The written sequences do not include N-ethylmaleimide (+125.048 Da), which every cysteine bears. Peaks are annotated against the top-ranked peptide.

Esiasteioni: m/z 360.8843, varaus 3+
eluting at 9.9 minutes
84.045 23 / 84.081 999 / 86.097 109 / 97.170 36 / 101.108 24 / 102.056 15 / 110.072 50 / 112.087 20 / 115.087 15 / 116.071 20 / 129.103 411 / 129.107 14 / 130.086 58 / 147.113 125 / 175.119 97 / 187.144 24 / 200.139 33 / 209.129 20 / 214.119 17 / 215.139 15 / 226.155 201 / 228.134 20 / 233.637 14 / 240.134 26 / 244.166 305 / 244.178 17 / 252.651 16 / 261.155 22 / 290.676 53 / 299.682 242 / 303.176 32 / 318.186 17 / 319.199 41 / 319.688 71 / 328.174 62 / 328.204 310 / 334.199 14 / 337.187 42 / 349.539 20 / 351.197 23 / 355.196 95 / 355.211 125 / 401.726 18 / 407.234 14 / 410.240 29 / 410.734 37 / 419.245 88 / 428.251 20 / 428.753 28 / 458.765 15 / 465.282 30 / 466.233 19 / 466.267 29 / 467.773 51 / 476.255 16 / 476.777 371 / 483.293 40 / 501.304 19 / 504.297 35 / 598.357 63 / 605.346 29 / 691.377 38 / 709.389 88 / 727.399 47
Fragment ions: 84.045 imm(E-H2O) | 84.081 imm(K-NH3) | 101.108 a1 | 102.056 imm(E) | 129.103 y1-H2O | 130.086 y1-NH3 | 147.113 y1 | 209.129 b2-NH3 | 226.155 b2 | 233.637 b4-NH3^2 | 244.166 y2 | 290.676 b5^2 | 299.682 y5^2 | 318.186 y8^3 | 355.196 y3-H2O | 355.211 p-NH3^3 | 410.240 b7-H2O^2 | 410.734 b7-NH3^2 | 419.245 b7^2 | 428.251 y7^2 | 458.765 b8-H2O^2 | 465.282 b4-H2O | 466.267 b4-NH3 | 467.773 b8^2 | 476.777 y8^2 | 483.293 b4 | 501.304 y4 | 598.357 y5 | 709.389 y6-H2O | 727.399 y6
Likeliest peptide: KPKEPKEPK
Reliability: 0.99
PTMs: none
Molecular formula: C49H85N13O14
Bonds covered: 7 of 8
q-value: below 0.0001
Species: Drosophila melanogaster
Measured neutral mass: 1079.631 Da
Stretches of unproven order: K6-E7

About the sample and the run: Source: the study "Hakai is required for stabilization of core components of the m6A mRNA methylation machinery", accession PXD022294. Species: Drosophila melanogaster. Conditions of this sample: strain: S2R+; material: cells; genotype: control knockdown (lacZ dsRNA). Digestion protease: trypsin. Peptides were fragmented with HCD and the spectra were recorded on Q Exactive Plus.